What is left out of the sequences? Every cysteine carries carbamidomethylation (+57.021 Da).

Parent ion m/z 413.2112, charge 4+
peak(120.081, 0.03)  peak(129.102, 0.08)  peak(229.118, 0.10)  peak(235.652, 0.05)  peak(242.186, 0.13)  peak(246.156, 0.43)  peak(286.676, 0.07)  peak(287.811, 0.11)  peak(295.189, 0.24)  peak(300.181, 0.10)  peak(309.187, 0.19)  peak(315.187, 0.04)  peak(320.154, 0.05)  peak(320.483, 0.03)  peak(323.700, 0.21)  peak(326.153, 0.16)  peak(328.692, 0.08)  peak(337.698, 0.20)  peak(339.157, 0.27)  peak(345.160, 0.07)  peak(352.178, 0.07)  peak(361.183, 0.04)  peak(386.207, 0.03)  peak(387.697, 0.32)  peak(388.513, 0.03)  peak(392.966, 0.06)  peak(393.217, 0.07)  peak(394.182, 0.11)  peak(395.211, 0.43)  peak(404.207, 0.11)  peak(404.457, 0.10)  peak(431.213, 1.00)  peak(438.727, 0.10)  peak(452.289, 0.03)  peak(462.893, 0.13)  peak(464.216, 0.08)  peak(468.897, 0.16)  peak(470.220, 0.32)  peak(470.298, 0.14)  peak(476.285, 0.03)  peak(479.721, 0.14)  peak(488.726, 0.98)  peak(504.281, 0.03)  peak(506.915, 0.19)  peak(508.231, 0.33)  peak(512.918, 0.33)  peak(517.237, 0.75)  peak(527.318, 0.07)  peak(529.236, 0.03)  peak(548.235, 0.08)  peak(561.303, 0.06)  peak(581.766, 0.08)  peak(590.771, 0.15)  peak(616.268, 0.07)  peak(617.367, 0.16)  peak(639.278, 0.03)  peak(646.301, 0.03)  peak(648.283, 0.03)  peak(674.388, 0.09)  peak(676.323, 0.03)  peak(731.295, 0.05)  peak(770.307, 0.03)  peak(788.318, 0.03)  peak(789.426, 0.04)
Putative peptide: LKIDFGDSARADDAR
Probability: 99%
Modified residues: none | Precursor error: -0.7 ppm | Matched intensity: 77% | Bond coverage: 11 of 14 | From protein: Guanine nucleotide-binding protein G(i) subunit alpha-1 (Gnai1, B2RSH2) | Location: 91-105 | Organism: Mus musculus | Precursor neutral mass: 1648.816 Da
Fragment annotation:
246.156	y2+
361.183	y3+
352.178	y6++
387.697	y7++
431.213	y8++
287.811	y8+++
488.726	y9++
326.153	y9+++
517.237	y10++
345.160	y10+++
590.771	y11++
394.182	y11+++
648.283	y12++
470.220	y13+++
512.918	y14+++
242.186	b2+
470.298	b4+
235.652	b4++
617.367	b5+
309.187	b5++
674.388	b6+
337.698	b6++
395.211	b7++
438.727	b8++
468.897	b13+++
529.236	y5-H2O+
479.721	y9-H2O++
508.231	y10-H2O++
581.766	y11-H2O++
639.278	y12-H2O++
452.289	b4-H2O+
300.181	b5-H2O++
328.692	b6-H2O++
386.207	b7-H2O++
229.118	internal ID
504.281	internal KIDF
120.081	imm F

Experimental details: Organism(s): Mus musculus. Sample details: run type: fraction series; strain: C57BL/6; material: hippocampus; extract: synaptosome fraction; treatment: DSSO cross-linking; fraction: SCX fraction 19. Enzymatic digestion was performed using trypsin. Spectra from LTQ Orbitrap Elite, fragmentation method CID.